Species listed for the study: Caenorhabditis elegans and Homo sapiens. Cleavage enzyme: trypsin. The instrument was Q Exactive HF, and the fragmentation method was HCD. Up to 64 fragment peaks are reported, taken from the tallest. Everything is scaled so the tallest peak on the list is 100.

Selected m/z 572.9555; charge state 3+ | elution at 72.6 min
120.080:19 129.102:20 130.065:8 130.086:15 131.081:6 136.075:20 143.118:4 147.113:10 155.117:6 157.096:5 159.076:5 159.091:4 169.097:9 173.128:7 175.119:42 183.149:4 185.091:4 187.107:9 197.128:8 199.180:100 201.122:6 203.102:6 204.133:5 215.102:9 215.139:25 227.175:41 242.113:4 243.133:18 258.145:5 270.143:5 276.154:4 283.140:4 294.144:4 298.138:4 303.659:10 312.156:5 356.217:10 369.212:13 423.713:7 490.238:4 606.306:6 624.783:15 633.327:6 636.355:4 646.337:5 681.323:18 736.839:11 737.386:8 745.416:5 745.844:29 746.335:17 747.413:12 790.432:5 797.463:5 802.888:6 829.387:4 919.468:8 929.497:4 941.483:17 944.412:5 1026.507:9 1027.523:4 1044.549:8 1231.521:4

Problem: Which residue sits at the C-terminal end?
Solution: Arginine (R)

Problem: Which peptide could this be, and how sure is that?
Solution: LLEISAEDAERWER (99%)

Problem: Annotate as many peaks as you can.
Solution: 199.180 [a2], 175.119 [y1], 227.175 [b2], 745.844 [y12²⁺], 215.139 [int. LE-CO], 243.133 [int. LE], 681.323 [y11²⁺], 624.783 [y10²⁺], 736.839 [y12-H2O²⁺], 356.217 [b3], 173.128 [int. IS-CO], 423.713 [y6²⁺], 131.081 [int. SA-CO], 201.122 [int. IS], 646.337 [y4], 159.076 [int. SA], 944.412 [y7-NH3], 829.387 [y6-NH3], 1231.521 [y10-NH3], 490.238 [y3], 159.091 [imm(W)]